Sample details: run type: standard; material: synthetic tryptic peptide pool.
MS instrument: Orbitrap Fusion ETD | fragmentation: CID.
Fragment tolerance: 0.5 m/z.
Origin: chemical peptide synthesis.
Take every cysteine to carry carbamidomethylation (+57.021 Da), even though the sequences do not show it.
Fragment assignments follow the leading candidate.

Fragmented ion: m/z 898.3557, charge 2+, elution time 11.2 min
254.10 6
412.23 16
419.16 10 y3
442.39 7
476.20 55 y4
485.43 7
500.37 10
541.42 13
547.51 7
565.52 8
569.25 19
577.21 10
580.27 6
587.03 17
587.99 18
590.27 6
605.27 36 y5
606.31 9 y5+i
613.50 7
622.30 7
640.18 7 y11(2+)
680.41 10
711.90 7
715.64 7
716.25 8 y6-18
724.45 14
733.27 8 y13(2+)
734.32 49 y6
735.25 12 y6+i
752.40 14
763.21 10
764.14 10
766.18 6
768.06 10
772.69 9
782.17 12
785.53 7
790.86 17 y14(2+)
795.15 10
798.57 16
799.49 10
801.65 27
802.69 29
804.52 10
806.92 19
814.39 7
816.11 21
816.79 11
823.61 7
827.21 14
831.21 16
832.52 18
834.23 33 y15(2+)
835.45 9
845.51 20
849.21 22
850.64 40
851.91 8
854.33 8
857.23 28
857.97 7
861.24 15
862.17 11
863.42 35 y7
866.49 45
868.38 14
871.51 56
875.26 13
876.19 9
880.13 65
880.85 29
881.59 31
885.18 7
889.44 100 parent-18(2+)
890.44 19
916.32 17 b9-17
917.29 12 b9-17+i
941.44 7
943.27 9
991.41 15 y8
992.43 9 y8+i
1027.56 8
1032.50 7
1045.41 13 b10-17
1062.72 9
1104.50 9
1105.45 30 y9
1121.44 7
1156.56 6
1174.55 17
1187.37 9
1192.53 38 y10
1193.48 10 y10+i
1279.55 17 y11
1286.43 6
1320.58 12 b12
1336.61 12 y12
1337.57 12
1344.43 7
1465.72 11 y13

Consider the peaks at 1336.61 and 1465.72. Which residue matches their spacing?
The spacing comes out at 129.11. That corresponds to glutamate (E), residue mass 129.04.

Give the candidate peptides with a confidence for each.
QSDEGSSNQEEEGPRM(ox) [confident, 99%]